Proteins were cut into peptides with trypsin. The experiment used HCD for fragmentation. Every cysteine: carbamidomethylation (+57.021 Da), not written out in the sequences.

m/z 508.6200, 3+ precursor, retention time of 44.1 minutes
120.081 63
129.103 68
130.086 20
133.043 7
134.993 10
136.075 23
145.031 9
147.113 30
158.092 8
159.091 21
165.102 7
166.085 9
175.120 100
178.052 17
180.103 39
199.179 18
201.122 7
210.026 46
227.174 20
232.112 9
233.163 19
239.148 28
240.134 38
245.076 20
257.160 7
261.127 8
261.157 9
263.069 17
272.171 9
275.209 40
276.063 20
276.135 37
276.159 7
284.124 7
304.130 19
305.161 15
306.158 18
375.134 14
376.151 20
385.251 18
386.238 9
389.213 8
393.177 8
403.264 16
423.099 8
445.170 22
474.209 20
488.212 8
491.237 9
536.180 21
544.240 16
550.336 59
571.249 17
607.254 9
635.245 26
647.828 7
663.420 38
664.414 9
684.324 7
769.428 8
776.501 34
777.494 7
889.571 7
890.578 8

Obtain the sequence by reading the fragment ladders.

For precursor m/z 508.6200 and charge 3+: neutral mass 1522.838 Da.

y ladder (C-terminus first), start = water + proton (19.018):
y1 147.113: +128.095 = K
y2 275.209: +128.096 = K
y3 403.264: +128.055 = Q
y4 550.336: +147.072 = F
y5 663.420: +113.084 = L/I
y6 776.501: +113.081 = L/I
y7 889.571: +113.070 = L/I
Subtract the last y ion from the whole peptide (MH+): 634.27 = an unresolved gap

b fragments, read from the N-terminus, starting with one proton (1.007):
b2 261.127: +260.120 = a gap (could be L/I + M(+15.99), or P + Y, in either order)
b3 376.151: +115.024 = D
b4 536.180: +160.029 = C(+57.02)
b5 635.245: +99.065 = V

Together the steps give [260.120 Da]DCVLLLFQKK, with each open stretch written as its mass. Each L may be isoleucine.

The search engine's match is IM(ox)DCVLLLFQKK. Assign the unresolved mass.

Gap 260.120 -> IM(ox) (260.119)
Calculated mass 1522.825 Da; observed 1522.838 Da.

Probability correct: 0.90
Matched peaks: 147.113 y1; 275.209 y2; 403.264 y3; 550.336 y4; 663.420 y5; 776.501 y6; 889.571 y7; 261.127 b2; 376.151 b3; 536.180 b4; 635.245 b5; 129.103 y1-H2O; 130.086 y1-NH3; 386.238 y3-NH3; 571.249 b5-CH4SO; 607.254 a5; 375.134 int. DCV; 423.099 int. M(ox)DC; 488.212 int. DCVL; 120.081 imm(F); 133.043 imm(C(cam))